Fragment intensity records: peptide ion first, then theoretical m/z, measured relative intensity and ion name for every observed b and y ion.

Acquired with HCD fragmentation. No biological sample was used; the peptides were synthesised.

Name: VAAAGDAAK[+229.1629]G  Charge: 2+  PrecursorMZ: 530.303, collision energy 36
747.4199; 100 [y6] | 171.1128; 66 [b2] | 504.3343; 64 [y3] | 242.1499; 61 [b3] |
575.3714; 56 [y4] | 818.4570; 51 [y7] | 433.2972; 46 [y2] | 690.3984; 33 [y5] |
889.4941; 31 [y8] | 313.1870; 6 [b4] | 960.5312; 5 [y9]

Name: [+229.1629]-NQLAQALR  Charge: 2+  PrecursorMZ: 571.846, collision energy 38
175.1190; 100 [y1] | 472.2717; 56 [b2] | 656.3929; 52 [b4] | 585.3558; 44 [b3] |
784.4515; 42 [b5] | 855.4886; 37 [b6] | 344.2131; 28 [b1] | 558.3358; 20 [y5] |
671.4199; 16 [y6] | 799.4785; 15 [y7] | 487.2987; 8 [y4] | 288.2030; 7 [y2] |
359.2401; 7 [y3]

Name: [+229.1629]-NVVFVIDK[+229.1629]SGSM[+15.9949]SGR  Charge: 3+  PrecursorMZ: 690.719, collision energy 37
527.7793; 100 [y8²⁺] | 443.2816; 80 [b2] | 542.3500; 80 [b3] | 689.4184; 80 [b4] |
175.1190; 60 [y1] | 344.2131; 60 [b1] | 1016.5978; 60 [b7] | 687.4315; 40 [b8²⁺] |
788.4868; 40 [b5] | 232.1404; 20 [y2] | 730.9475; 20 [b9²⁺] | 802.9742; 20 [b11²⁺] |
814.4374; 20 [y13²⁺]

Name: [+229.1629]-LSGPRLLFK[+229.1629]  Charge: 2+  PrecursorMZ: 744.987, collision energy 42
343.2543; 100 [b1] | 376.2757; 87 [y1] | 430.2863; 66 [b2] | 523.3442; 60 [y2] |
487.3078; 45 [b3] | 636.4282; 36 [y3] | 749.5123; 26 [y4] | 740.4617; 22 [b5] |
1146.7196; 14 [y8] | 530.3475; 11 [y7²⁺] | 1113.6982; 11 [b8] | 573.8635; 10 [y8²⁺] |
501.8367; 9 [y6²⁺] | 370.7345; 7 [b5²⁺] | 1059.6876; 7 [y7] | 853.5457; 6 [b6] |
966.6298; 4 [b7] | 1002.6661; 4 [y6] | 557.3527; 3 [b8²⁺] | 584.3605; 3 [b4]

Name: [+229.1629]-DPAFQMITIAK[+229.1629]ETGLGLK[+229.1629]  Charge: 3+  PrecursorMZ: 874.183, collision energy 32
345.1971; 100 [b1] | 1138.6763; 64 [y17²⁺] | 837.9863; 24 [b11²⁺] | 376.2757; 23 [y1] |
795.0056; 23 [y11²⁺] | 902.5076; 23 [b12²⁺] | 546.3813; 20 [y3] | 817.5345; 18 [y6] |
687.9397; 17 [y9²⁺] | 788.4140; 15 [b5] | 981.0971; 14 [y14²⁺] | 660.3555; 13 [b4] |
716.4868; 12 [y5] | 917.0678; 12 [y13²⁺] | 946.5771; 12 [y7] | 652.4211; 11 [y8²⁺] |
851.5476; 11 [y12²⁺] | 919.4545; 10 [b6] | 1038.0842; 10 [b15²⁺] | 513.2870; 9 [b3] |
744.4817; 9 [y10²⁺] | 953.0314; 9 [b13²⁺] | 1032.5386; 8 [b7] | 1123.1370; 8 [b17²⁺] |
489.3598; 7 [y2] | 1054.6313; 7 [y15²⁺] | 1066.5950; 6 [b16²⁺] | 659.4653; 4 [y4] |
1133.5863; 4 [b8] | 1303.8350; 4 [y8] | 1374.8721; 4 [y9] | 1090.1499; 3 [y16²⁺]

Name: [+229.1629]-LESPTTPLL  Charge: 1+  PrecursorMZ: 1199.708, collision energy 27
858.4770; 100 [b6] | 559.3289; 38 [b3] | 1068.6139; 26 [b8] | 472.2969; 25 [b2] |
757.4293; 18 [b5] | 641.3868; 12 [y6] | 342.2387; 8 [y3] | 343.2543; 6 [b1] |
728.4189; 5 [y7] | 857.4615; 3 [y8] | 443.2864; 2 [y4]

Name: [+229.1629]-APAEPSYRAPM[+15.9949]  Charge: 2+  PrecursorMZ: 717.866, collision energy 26
301.2073; 100 [b1] | 1134.5248; 76 [y10] | 598.3398; 53 [b4] | 837.3923; 38 [y7] |
551.2982; 21 [b8²⁺] | 586.8167; 18 [b9²⁺] | 263.1060; 16 [y2] | 567.7661; 13 [y10²⁺] |
635.3431; 5 [b10²⁺] | 334.1431; 4 [y3] | 469.2972; 4 [b3] | 782.4246; 3 [b6] |
945.4879; 3 [b7] | 166.0532; 2 [y1] | 966.4349; 2 [y8] | 1037.4720; 2 [y9] |
1101.5890; 2 [b8] | 398.2601; 1 [b2] | 653.3076; 1 [y5]

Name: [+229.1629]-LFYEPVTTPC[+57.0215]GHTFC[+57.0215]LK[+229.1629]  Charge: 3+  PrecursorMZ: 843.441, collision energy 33
782.4286; 100 [b4] | 674.8388; 65 [y9²⁺] | 897.5065; 52 [y5] | 796.4589; 49 [y4] |
376.2757; 40 [y1] | 649.3904; 35 [y3] | 343.2543; 30 [b1] | 978.5498; 30 [b6] |
490.3227; 24 [b2] | 489.3598; 22 [y2] | 653.3860; 20 [b3] | 816.4081; 18 [b12²⁺] |
1180.6451; 18 [b8] | 1079.5974; 17 [b7] | 1348.6703; 17 [y9] | 873.9471; 15 [y13²⁺] |
517.7864; 14 [y6²⁺] | 866.9319; 12 [b13²⁺] | 546.2971; 10 [y7²⁺] | 725.3627; 9 [y10²⁺] |
1091.5869; 9 [y7] | 1020.4814; 8 [b15²⁺] | 1034.5654; 8 [y6] | 775.8865; 7 [y11²⁺] |
879.4814; 7 [b5] | 626.3124; 6 [y8²⁺] | 1251.6176; 5 [y8] | 1093.5342; 4 [y16²⁺] |
1494.7500; 3 [b11]

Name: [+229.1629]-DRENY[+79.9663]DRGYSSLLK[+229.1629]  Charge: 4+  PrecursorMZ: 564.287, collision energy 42
376.2757; 100 [y1] | 489.3598; 83 [y2] | 551.7238; 14 [b6²⁺] | 345.1971; 13 [b1] |
602.4438; 13 [y3] | 251.1528; 10 [b2²⁺] | 689.4759; 10 [y4] | 420.1854; 9 [b7³⁺] |
576.8505; 8 [y8²⁺] | 551.5683; 5 [b11³⁺] | 637.3172; 5 [y13³⁺] | 776.5079; 5 [y5] |
372.6955; 4 [b4²⁺] | 439.1925; 4 [b8³⁺] | 493.5469; 4 [b9³⁺] | 494.2104; 4 [b5²⁺] |
522.5576; 4 [b10³⁺] | 589.2630; 4 [b12³⁺] | 826.8488; 4 [b11²⁺] | 315.6741; 3 [b3²⁺] |
629.7744; 3 [b7²⁺] | 739.8168; 3 [b9²⁺] | 783.3328; 3 [b10²⁺] | 883.3909; 3 [b12²⁺] |
245.1835; 2 [y2²⁺] | 501.2982; 2 [b2] | 634.3640; 2 [y9²⁺] | 877.4216; 2 [y12²⁺] |
939.9329; 2 [b13²⁺] | 996.5927; 2 [y7] | 1102.4404; 2 [b6] | 626.9577; 1 [b13³⁺]

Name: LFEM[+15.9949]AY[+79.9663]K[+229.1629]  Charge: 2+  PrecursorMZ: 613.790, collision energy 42
376.2757; 100 [y1] | 690.3425; 74 [y3] | 619.3054; 65 [y2] | 261.1598; 41 [b2] |
390.2024; 10 [b3] | 419.1926; 5 [y4²⁺] | 837.3779; 3 [y4] | 537.2377; 1 [b4]

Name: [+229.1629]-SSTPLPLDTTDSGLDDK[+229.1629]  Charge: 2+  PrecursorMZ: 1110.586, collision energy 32
715.4188; 100 [b5] | 505.2820; 89 [b3] | 376.2757; 85 [y1] | 863.4672; 65 [y6] |
491.3027; 59 [y2] | 1040.5825; 41 [b8] | 1180.5895; 38 [y9] | 1505.7533; 28 [y12] |
404.2343; 25 [b2] | 753.3802; 18 [y12²⁺] | 1357.7048; 18 [b11] | 317.2022; 16 [b1] |
606.3297; 14 [y3] | 925.5556; 14 [b7] | 776.4351; 11 [y5] | 978.4941; 11 [y7] |
1295.6165; 11 [y10] | 1079.5417; 10 [y8] | 719.4137; 5 [y4] | 602.3347; 4 [b4] |
858.4487; 4 [y14²⁺] | 1729.8694; 4 [b15] | 1141.6302; 2 [b9]

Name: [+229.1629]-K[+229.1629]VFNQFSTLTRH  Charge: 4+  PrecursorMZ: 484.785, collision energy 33
538.3369; 100 [b5²⁺] | 474.3076; 84 [b4²⁺] | 343.7519; 37 [b2²⁺] | 417.2861; 36 [b3²⁺] |
714.3893; 35 [y6] | 156.0768; 33 [y1] | 627.3573; 27 [y5] | 413.2256; 21 [y3] |
526.3096; 21 [y4] | 611.8711; 13 [b6²⁺] | 594.3540; 11 [b11³⁺] | 294.2177; 6 [b1²⁺] |
655.3871; 5 [b7²⁺] | 861.4577; 4 [y7] | 263.6584; 3 [y4²⁺] | 312.1779; 3 [y2] |
314.1823; 3 [y5²⁺] | 357.6983; 3 [y6²⁺] | 947.6078; 2 [b4] | 207.1164; 1 [y3²⁺] |
705.9109; 1 [b8²⁺]

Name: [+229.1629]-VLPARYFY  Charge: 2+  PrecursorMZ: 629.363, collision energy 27
816.4039; 100 [y6] | 929.4880; 98 [y7] | 442.3227; 75 [b2] | 538.8264; 67 [b7²⁺] |
329.2386; 59 [b1] | 383.7605; 55 [b5²⁺] | 329.1496; 19 [y2] | 465.2921; 17 [b6²⁺] |
610.4125; 15 [b4] | 182.0812; 10 [y1] | 1076.6454; 4 [b7] | 492.2129; 3 [y3]